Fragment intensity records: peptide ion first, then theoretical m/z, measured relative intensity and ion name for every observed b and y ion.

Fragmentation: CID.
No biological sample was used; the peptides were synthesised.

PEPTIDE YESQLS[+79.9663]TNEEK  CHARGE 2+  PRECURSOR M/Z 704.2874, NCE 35
<pre>
276.155	11 = y2
293.113	70 = b2
310.648	3 = y5 2+
380.145	15 = b3
394.147	1 = y6 2+
405.198	7 = y3
450.689	1 = y7 2+
508.204	14 = b4
514.718	3 = y8 2+
519.241	14 = y4
558.234	39 = y9 2+
620.289	22 = y5
621.288	52 = b5
622.756	17 = y10 2+
787.287	88 = y6
788.286	28 = b6
889.334	2 = b7
900.371	34 = y7
1003.377	2 = b8
1028.430	1 = y8
1115.462	100 = y9
1132.419	7 = b9
1244.504	2 = y10
1261.462	7 = b10
</pre>

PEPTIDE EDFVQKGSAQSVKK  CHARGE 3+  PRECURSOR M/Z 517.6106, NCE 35
<pre>
147.113	2 = y1
231.158	2 = y4 2+
245.077	7 = b2
275.208	5 = y2
295.187	7 = y5 2+
330.706	15 = y6 2+
374.276	29 = y3
392.145	5 = b3
402.732	24 = y8 2+
446.214	12 = b8 2+
461.308	36 = y4
466.780	56 = y9 2+
481.733	3 = b9 2+
491.214	8 = b4
530.809	73 = y10 2+
580.343	73 = y11 2+
589.367	29 = y5
619.272	2 = b5
638.812	5 = b12 2+
653.878	100 = y12 2+
660.404	15 = y6
702.859	31 = b13 2+
711.391	19 = y13 2+
747.367	5 = b6
804.389	10 = b7
</pre>

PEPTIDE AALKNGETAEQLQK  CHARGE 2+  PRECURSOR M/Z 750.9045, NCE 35
<pre>
256.166	2 = b3
275.171	3 = y2
388.255	7 = y3
498.303	33 = b5
516.314	12 = y4
555.325	5 = b6
613.822	4 = b12 2+
623.325	38 = y11 2+
645.357	16 = y5
677.852	4 = b13 2+
679.867	57 = y12 2+
684.367	13 = b7
715.386	5 = y13 2+
716.394	17 = y6
785.415	7 = b8
817.441	23 = y7
856.452	10 = b9
946.484	11 = y8
985.495	13 = b10
1003.505	100 = y9
1113.553	9 = b11
1226.638	10 = b12
1245.643	4 = y11
1354.696	11 = b13
</pre>

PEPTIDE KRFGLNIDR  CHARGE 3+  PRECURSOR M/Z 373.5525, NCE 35
<pre>
143.105	2 = b2 2+
175.119	43 = y1
202.119	10 = y3 2+
245.150	2 = b4 2+
259.140	21 = y4 2+
285.203	4 = b2
290.146	84 = y2
301.692	21 = b5 2+
315.682	3 = y5 2+
358.714	26 = b6 2+
403.230	100 = y3
415.256	9 = b7 2+
417.727	13 = y7 2+
432.272	4 = b3
472.769	54 = b8 2+
489.293	4 = b4
495.778	37 = y8 2+
517.273	71 = y4
602.377	10 = b5
630.357	2 = y5
687.378	2 = y6
716.420	1 = b6
</pre>

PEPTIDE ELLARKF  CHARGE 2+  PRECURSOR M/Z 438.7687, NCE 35
<pre>
166.086	27 = y1
243.134	33 = b2
261.163	3 = y4 2+
292.182	2 = b5 2+
294.181	9 = y2
317.705	50 = y5 2+
356.218	98 = b3
374.247	60 = y6 2+
427.255	3 = b4
450.282	17 = y3
521.319	65 = y4
583.356	10 = b5
634.404	100 = y5
711.451	27 = b6
747.488	2 = y6
</pre>

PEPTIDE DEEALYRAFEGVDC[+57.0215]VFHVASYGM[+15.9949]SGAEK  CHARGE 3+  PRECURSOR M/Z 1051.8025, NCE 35
<pre>
404.214	3 = y4
473.203	6 = y9 2+
491.246	6 = y5
558.241	3 = b5
626.785	9 = y12 2+
641.291	6 = b11 2+
695.303	16 = y7
700.319	9 = y13 2+
749.853	3 = y14 2+
828.354	9 = b14 2+
829.869	28 = y15 2+
858.366	19 = y8
877.405	9 = b7
887.382	9 = y16 2+
936.916	6 = y17 2+
945.398	31 = y9
948.442	12 = b8
951.422	6 = b16 2+
965.427	12 = y18 2+
1016.435	81 = y10
1019.952	100 = b17 2+
1069.486	25 = b18 2+
1095.510	6 = b9
1103.483	6 = y20 2+
1105.005	56 = b19 2+
1115.504	38 = y11
1139.001	9 = y21 2+
1148.521	16 = b20 2+
1217.052	6 = y22 2+
1224.553	31 = b10
1230.052	6 = b21 2+
1252.563	22 = y12
1258.563	16 = b22 2+
1281.575	9 = b11
1298.583	16 = y23 2+
1332.081	9 = b23 2+
1355.125	3 = y24 2+
1380.643	19 = b12
1399.631	12 = y13
1439.626	9 = b26 2+
1455.165	6 = y26 2+
1495.670	28 = b13
1498.699	3 = y14
1504.147	12 = b27 2+
1754.769	9 = b15
1901.837	16 = b16
</pre>

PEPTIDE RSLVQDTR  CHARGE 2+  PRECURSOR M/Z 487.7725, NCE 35
<pre>
175.119	2 = y1
276.167	100 = y2
409.722	6 = y7 2+
456.293	4 = b4
699.378	95 = b6
818.437	1 = y7
</pre>

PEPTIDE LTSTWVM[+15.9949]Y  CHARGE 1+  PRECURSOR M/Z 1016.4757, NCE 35
<pre>
329.117	30 = y2
403.219	5 = b4
428.185	64 = y3
589.298	36 = b5
614.264	51 = y4
688.366	100 = b6
715.312	33 = y5
802.344	41 = y6
835.402	95 = b7
903.392	10 = y7
</pre>

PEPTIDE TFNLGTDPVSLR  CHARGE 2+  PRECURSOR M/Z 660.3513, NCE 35
<pre>
249.123	9 = b2
288.203	3 = y2
363.166	19 = b3
375.235	12 = y3
474.303	1 = y4
476.250	27 = b4
533.272	7 = b5
536.293	29 = y10 2+
571.356	30 = y5
609.828	3 = y11 2+
634.320	7 = b6
686.383	20 = y6
749.346	13 = b7
787.431	22 = y7
844.452	100 = y8
846.399	2 = b8
945.468	4 = b9
957.536	20 = y9
1032.500	2 = b10
1071.579	22 = y10
1145.584	2 = b11
</pre>

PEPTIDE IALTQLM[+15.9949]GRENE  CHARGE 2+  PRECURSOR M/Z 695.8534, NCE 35
<pre>
262.103	5 = y2
298.213	6 = b3
391.146	4 = y3
399.260	6 = b4
496.727	3 = y8 2+
500.784	4 = b9 2+
527.319	12 = b5
547.247	26 = y4
565.305	11 = b10 2+
604.269	100 = y5
622.327	46 = b11 2+
639.311	5 = y11 2+
640.403	13 = b6
751.304	36 = y6
787.438	17 = b7
844.460	3 = b8
864.388	38 = y7
992.447	21 = y8
1000.561	22 = b9
1093.494	29 = y9
1129.603	20 = b10
1206.578	7 = y10
1243.646	2 = b11
</pre>